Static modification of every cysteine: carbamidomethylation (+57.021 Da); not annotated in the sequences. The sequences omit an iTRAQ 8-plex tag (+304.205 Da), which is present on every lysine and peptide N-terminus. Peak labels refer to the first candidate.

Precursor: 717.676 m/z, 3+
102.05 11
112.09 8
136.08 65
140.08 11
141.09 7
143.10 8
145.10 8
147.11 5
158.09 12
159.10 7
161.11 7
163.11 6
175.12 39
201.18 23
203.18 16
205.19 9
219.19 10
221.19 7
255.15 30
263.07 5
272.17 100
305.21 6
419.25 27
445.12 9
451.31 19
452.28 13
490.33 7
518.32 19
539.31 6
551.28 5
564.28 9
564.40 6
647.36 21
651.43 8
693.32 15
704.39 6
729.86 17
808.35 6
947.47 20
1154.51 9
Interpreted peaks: 175.12 (y1 +R); 272.17 (y2 +P); 564.28 (y4 +YE); 693.32 (y5 +E); 808.35 (y6 +D); 452.28 (b1 +F); 539.31 (b2 +S); 551.28 (b6++); 729.86 (b9++ +LED); 158.09 (y1-NH3); 255.15 (y2-NH3); 102.05 (imm E); 112.09 (imm R-NH3); 136.08 (imm Y); 305.21 (tag ion)
Sequences that fit:
1. FSYRENLEDEYEPR [90%]
Formula: C88[13C]7H139N24[15N]O32; Calculated monoisotopic mass: 2150.0223 Da; Intensity explained: 55%; Source protein: DNA primase large subunit (Prim2, O89044); Residues: 83-96; Measured neutral mass: 2150.006 Da; Stretches of unproven order: Y3-N6, L7-E8, Y11-E12

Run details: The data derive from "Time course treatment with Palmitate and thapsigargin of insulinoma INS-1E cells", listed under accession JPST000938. The sample derives from Rattus rattus. Proteins digested, iTRAQ 8-plex labelled, pooled, fractionated by liquid chromatography (fractions each run separately), analysed by LC-MS/MS on LTQ Orbitrap Velos. Experimental condition: material: INS-1E insulinoma cells; strain: INS-1E. The peptides come from proteins digested with trypsin. Instrument and fragmentation method: LTQ Orbitrap Velos, HCD.